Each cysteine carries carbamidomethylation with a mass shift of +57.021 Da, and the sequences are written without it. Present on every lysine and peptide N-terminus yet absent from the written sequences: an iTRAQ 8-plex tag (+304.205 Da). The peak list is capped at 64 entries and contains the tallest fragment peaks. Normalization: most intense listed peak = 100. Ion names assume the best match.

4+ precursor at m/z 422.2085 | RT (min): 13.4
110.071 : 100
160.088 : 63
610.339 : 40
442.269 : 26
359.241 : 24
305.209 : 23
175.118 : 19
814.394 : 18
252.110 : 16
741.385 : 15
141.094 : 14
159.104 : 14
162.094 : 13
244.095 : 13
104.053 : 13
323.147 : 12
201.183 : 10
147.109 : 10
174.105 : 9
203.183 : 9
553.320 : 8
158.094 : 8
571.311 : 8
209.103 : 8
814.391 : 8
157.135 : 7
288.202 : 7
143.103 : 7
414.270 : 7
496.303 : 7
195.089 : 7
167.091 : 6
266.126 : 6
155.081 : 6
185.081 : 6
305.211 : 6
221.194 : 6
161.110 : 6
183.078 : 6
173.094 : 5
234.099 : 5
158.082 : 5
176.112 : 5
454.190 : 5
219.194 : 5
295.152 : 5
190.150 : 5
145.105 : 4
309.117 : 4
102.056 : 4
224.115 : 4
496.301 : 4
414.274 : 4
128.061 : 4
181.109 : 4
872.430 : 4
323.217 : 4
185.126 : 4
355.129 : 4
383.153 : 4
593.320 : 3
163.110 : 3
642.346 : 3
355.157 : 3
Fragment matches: 110.07: immonium H, 610.34: y6, 442.27: b1, 359.24: y3, 175.12: y1, 814.39: b5, 252.11: internal GGH, 741.39: y7, 104.05: immonium M, 323.15: internal GGHA, 553.32: y5, 158.09: y1-NH3, 571.31: b2, 209.10: internal HA, 288.20: y2, 195.09: internal GH, 167.09: internal GH-CO, 266.13: internal GHA, 305.21: tag ion, 102.06: immonium E, 496.30: y4, 414.27: a1, 181.11: internal HA-CO, 872.43: y8, 593.32: y6-NH3, 642.35: b3
Putative peptide: HEAGDMMGGHAIR (99%)
Modified residues: only the fixed ones; Formula: C62[13C]7H112N23[15N]O21S2; Share of listed intensity explained: 54%; Bond coverage: 11 of 12; Measured neutral mass: 1684.805 Da; Residues whose order the peaks leave open: G4-D5

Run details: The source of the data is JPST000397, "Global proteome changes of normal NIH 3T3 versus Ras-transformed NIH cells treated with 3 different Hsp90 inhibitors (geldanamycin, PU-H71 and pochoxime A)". In terms of species, the sample is from Mus musculus. The sample: material: cultured fibroblast cells; time: 24 h treatment; medium: DMEM with 10% fetal bovine serum; mixed in run: normal NIH-3T3 and Ras-transformed NIH-3T3 cells treated with vehicle (DMSO), geldanamycin, PU-H71 or pochoxime A. For digestion, trypsin was used. Acquired on TripleTOF 5600.